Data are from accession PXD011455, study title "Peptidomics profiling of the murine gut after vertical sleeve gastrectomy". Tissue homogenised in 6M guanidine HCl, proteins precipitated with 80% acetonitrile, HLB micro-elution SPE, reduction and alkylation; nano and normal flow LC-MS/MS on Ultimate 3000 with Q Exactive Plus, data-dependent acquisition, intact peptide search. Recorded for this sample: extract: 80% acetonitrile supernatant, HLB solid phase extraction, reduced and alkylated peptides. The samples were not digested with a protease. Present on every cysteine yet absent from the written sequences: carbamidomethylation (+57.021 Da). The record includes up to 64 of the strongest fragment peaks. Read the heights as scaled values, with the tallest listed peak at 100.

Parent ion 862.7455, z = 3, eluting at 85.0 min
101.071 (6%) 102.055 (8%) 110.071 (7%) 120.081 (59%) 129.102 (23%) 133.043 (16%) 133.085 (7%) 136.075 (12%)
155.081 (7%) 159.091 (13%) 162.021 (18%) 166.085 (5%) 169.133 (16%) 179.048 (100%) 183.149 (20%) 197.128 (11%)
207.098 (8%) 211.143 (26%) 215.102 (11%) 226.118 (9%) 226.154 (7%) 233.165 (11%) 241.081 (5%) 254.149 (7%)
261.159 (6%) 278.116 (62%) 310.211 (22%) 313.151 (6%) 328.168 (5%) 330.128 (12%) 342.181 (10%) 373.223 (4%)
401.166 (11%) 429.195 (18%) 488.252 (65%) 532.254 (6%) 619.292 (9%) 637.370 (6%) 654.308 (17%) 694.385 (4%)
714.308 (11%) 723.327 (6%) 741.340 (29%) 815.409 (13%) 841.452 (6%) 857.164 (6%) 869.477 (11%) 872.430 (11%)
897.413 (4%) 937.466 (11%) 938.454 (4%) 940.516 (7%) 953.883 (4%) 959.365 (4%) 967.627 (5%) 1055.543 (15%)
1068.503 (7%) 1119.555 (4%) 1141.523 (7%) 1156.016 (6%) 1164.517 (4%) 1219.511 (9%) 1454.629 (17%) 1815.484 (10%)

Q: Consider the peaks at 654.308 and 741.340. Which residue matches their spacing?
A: The distance between the peaks is 87.032, which fits the residue mass of serine (S), 87.032.

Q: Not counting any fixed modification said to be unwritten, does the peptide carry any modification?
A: No modifications to list.

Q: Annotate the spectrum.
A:
179.048  y_1
278.116  y_2
488.252  y_4
619.292  y_5
815.409  y_7
872.430  y_8
215.102  b_2
429.195  b_4
654.308  b_6
741.340  b_7
937.466  b_9
1068.503  b_10
1454.629  b_13
723.327  b_7-H2O
155.081  internal-GP
169.133  internal-PV-CO
183.149  internal-PI-CO
197.128  internal-PV
211.143  internal-PI
226.118  internal-PQ
233.165  internal-IF-CO
254.149  internal-GPV
261.159  internal-IF
310.211  internal-PIV
313.151  internal-PQS
328.168  internal-PVM
330.128  internal-DVD
342.181  internal-MPI
637.370  internal-PVMPIV
714.308  internal-PVMQEE
101.071  immonium Q
102.055  immonium E
120.081  immonium F
133.043  immonium C(cam)

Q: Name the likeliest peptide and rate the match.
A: VDVDPQSPVMQEEIFGPVMPIVC
Confidence: confident, 98%

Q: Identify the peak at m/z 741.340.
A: Assignment for m/z 741.340: b_7, i.e. the first 7 residues (VDVDPQS), charge 1+.

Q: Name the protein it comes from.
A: Aldehyde dehydrogenase, dimeric NADP-preferring (Aldh3a1, P47739), residues 322 to 344.

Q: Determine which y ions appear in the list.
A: y1, y2, y4, y5, y7 and y8.

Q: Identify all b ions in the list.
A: b2, b4, b6, b7, b9, b10 and b13.